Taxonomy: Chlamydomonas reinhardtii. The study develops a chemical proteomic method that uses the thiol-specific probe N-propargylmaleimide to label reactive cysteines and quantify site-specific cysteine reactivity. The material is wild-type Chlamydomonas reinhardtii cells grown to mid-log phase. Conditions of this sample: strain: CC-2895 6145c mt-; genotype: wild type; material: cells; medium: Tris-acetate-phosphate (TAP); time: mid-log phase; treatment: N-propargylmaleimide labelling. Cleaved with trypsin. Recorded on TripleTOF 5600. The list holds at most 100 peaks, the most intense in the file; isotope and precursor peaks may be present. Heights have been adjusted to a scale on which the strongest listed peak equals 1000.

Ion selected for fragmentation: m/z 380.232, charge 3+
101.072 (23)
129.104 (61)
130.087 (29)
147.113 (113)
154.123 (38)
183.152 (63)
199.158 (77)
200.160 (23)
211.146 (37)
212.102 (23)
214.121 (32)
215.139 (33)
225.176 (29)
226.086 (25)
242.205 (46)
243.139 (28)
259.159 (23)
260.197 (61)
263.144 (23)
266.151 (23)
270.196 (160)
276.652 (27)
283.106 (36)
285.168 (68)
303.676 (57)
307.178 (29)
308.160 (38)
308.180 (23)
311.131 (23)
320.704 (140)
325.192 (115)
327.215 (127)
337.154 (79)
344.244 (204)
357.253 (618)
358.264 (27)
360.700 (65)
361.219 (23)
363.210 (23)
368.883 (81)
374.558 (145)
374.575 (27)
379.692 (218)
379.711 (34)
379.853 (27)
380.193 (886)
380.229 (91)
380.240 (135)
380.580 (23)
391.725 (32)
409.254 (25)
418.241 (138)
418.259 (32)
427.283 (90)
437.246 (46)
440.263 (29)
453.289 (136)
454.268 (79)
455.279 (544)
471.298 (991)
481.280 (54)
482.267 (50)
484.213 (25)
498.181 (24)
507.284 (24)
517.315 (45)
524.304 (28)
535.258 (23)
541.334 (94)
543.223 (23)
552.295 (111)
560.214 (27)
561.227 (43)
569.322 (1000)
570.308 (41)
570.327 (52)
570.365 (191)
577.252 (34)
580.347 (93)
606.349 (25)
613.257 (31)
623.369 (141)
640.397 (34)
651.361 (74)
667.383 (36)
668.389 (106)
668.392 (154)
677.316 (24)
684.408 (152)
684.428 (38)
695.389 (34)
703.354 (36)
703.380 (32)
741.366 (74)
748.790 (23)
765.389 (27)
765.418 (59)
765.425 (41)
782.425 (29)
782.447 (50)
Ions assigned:
mz,ion
147.113,y1
260.197,y2
357.253,y3
471.298,y4
570.365,y5
684.408,y6
270.196,b2
327.215,b3
455.279,b4
569.322,b5
285.168,b5++
668.389,b6
782.425,b7
391.725,b7++
129.104,y1-H2O
130.087,y1-NH3
454.268,y4-NH3
667.383,y6-NH3
552.295,b5-NH3
276.652,b5-NH3++
651.361,b6-NH3
765.389,b7-NH3
427.283,a4
640.397,a6
374.558,p-NH3+++
380.229,p+++
183.152,internal PI-CO
211.146,internal PI
214.121,internal NV
325.192,internal NPI
101.072,imm Q
570.327,b5 13C
Top candidate: RIGQNVNPIK
Certainty: 0.99
Chemical formula: C49H87N17O14 | Monoisotopic mass: 1137.6618 Da | Intensity explained: 55% | Backbone bonds with an ion: 8 of 9 | From protein: Photosystem I reaction center subunit II, chloroplastic (psaD, Q39615) | Residues: 174-183 | Species: Chlamydomonas reinhardtii | Neutral mass: 1137.674 Da | Residues whose order the peaks leave open: R1-I2